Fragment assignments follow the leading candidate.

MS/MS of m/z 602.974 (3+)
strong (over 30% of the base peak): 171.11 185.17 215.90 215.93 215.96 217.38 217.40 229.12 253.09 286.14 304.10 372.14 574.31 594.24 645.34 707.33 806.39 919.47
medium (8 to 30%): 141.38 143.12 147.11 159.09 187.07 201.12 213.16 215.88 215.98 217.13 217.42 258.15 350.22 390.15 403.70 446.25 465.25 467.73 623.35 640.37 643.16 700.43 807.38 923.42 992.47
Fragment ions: 147.11 [y1] | 645.34 [y5] | 923.42 [y7] | 171.11 [b2] | 640.37 [b6] | 623.35 [b6-NH3] | 143.12 [a2] | 159.09 [imm(W)]
Leading candidate: LGELLNPFYDPSQWK
Certainty: fairly high
Mods: none | Monoisotopic mass: 1805.8988 Da | Protein match: Secretogranin-1 (CHGB, P23389) | Taxon: Bos taurus

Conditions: The sample analysed here came from Bos taurus. Sample details: material: anterior pituitary; time: 21 weeks of age. enzyme=trypsin. Data were collected with HCD fragmentation on Q Exactive HF.